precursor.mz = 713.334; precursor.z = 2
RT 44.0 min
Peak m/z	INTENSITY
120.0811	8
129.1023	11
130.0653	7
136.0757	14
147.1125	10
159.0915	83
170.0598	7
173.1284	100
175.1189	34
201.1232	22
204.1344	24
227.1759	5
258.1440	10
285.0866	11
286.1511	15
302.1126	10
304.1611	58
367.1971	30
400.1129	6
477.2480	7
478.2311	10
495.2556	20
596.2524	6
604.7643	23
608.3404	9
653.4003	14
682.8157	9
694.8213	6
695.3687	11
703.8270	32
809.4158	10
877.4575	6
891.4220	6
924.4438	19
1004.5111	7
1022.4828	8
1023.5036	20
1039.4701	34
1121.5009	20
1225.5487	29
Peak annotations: 129.1023 y1-H2O | 136.0757 imm. Y | 147.1125 y1 | 159.0915 imm. W | 173.1284 a2 | 201.1232 b2 | 204.1344 y2 | 302.1126 int. WD | 367.1971 y3 | 477.2480 y4-H2O | 478.2311 y4-NH3 | 495.2556 y4 | 604.7643 y10-NH3^2+ | 608.3404 y5 | 695.3687 y6 | 809.4158 y7 | 924.4438 y8 | 1039.4701 y9 | 1225.5487 y10
Putative peptide: SIWDDNSIQYGK
Assignment confidence: almost certain, 99%
Theoretical neutral mass: 1424.6572 Da; Backbone bonds with an ion: 10 of 11; Species: Psylliodes chrysocephalus

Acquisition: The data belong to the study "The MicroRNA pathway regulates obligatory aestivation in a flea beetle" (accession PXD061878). Organism: Psylliodes chrysocephalus. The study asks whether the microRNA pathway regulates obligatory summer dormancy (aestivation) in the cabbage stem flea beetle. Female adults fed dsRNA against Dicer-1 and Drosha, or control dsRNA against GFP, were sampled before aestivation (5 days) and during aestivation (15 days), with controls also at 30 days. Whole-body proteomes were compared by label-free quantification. Conditions of this sample: material: whole body, adult females (pool of 4). Cleaved with trypsin. Instrument: Q Exactive, HCD.